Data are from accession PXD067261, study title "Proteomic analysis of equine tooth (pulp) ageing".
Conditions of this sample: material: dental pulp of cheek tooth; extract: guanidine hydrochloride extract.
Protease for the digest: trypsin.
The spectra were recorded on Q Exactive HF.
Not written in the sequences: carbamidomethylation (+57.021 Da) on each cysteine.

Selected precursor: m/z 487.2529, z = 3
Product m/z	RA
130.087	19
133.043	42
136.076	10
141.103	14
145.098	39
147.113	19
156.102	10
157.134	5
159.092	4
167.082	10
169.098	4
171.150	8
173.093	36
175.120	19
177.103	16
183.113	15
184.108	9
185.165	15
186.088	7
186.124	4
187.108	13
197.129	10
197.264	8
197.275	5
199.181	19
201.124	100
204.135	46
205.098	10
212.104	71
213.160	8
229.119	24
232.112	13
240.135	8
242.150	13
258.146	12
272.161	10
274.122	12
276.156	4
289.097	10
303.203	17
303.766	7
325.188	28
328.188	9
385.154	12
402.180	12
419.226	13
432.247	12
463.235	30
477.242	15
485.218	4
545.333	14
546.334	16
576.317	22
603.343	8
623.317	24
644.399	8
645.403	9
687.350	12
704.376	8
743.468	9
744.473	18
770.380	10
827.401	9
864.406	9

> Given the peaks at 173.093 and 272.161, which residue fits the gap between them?
Gap 99.068: valine (V), residue mass 99.068.

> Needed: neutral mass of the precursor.
1458.737 Da. Working: subtract the proton mass 1.00728 from the m/z, then multiply by 3.

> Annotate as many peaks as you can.
y1	147.11
y2	204.14
y3	303.20
y4	463.24
y5	576.32
y6	704.38
y7	864.41
b2	173.09
b3	272.16
y1-NH3	130.09
y2-H2O	186.12
y2-NH3	187.11
y6-NH3	687.35
a2	145.10
int PNL	325.19
int LCQ	402.18
int PNLC	485.22
immonium C(cam)	133.04

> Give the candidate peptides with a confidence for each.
{"TAVPNLCQLCVGK": "very high"}
Another precursor seems to contribute: FGFGFGGTGK/2 at m/z 487.74, with b2 205.10, y5 419.23, y7 623.32, y8 770.38, y9 827.40